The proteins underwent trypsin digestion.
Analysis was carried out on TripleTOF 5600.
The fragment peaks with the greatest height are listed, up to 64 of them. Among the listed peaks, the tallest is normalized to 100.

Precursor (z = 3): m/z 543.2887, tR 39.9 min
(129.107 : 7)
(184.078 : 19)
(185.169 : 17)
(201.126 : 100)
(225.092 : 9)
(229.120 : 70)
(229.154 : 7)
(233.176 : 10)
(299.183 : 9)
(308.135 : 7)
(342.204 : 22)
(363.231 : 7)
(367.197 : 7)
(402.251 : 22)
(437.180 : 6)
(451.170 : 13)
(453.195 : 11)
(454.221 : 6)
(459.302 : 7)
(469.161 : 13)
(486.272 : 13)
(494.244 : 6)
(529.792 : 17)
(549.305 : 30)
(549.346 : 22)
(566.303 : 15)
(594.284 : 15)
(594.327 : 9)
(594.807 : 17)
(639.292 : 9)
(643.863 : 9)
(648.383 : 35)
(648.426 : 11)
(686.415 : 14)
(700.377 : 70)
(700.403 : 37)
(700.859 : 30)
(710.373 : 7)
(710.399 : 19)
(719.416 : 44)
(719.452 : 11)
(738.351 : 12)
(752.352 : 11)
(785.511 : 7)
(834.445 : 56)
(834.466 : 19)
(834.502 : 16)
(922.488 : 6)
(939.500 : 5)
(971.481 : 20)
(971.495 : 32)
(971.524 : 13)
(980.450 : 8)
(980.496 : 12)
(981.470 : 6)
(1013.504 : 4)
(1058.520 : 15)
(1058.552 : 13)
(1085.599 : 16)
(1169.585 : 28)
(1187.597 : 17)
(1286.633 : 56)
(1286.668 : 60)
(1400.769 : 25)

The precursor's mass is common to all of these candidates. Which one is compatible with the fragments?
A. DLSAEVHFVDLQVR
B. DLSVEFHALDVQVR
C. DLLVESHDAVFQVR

Option C.

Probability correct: 0.99
Fragment ions:
201.13	a2
229.12	b2
342.20	b3
402.25	y3
486.27	y8++
529.79	y9++
549.31	y4
594.28	y10++
648.38	y5
700.38	y12++
719.42	y6
834.45	y7
971.50	y8
980.45	b9
1058.55	y9
1169.59	y10-H2O
1187.60	y10
1286.63	y11